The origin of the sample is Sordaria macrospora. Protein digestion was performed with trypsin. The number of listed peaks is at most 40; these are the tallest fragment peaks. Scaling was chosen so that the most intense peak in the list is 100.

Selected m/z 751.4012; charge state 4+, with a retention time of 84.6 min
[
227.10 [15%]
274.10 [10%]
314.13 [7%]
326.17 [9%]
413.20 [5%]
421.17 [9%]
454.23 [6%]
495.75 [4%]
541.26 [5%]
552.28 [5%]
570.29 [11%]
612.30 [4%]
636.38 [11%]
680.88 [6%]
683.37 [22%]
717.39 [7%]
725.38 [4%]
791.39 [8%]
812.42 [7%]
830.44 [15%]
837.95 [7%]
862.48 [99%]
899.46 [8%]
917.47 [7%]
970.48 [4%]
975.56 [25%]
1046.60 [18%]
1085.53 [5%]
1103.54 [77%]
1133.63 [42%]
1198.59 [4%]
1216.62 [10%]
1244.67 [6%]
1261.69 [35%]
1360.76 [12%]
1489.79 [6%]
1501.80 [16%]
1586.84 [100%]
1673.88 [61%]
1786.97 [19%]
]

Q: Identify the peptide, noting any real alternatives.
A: (ac)-AAQKELFSADLLSPEVQSALPEGYKLR
Certainty: 0.99
Close rivals: -

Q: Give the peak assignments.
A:
* 636.38 = y5
* 862.48 = y7
* 975.56 = y8
* 1046.60 = y9
* 1133.63 = y10
* 1261.69 = y11
* 1360.76 = y12
* 680.88 = y12^2
* 1489.79 = y13
* 1586.84 = y14
* 1673.88 = y15
* 1786.97 = y16
* 570.29 = b5
* 683.37 = b6
* 830.44 = b7
* 917.47 = b8
* 1103.54 = b10
* 1216.62 = b11
* 1244.67 = y11-17
* 899.46 = b8-18
* 1085.53 = b10-18
* 1501.80 = prec^2
* 227.10 = internal-PE
* 274.10 = internal-SAD
* 314.13 = internal-SPE
* 326.17 = internal-PEV
* 413.20 = internal-SPEV
* 421.17 = internal-FSAD
* 454.23 = internal-PEVQ
* 541.26 = internal-PEVQS
* 612.30 = internal-PEVQSA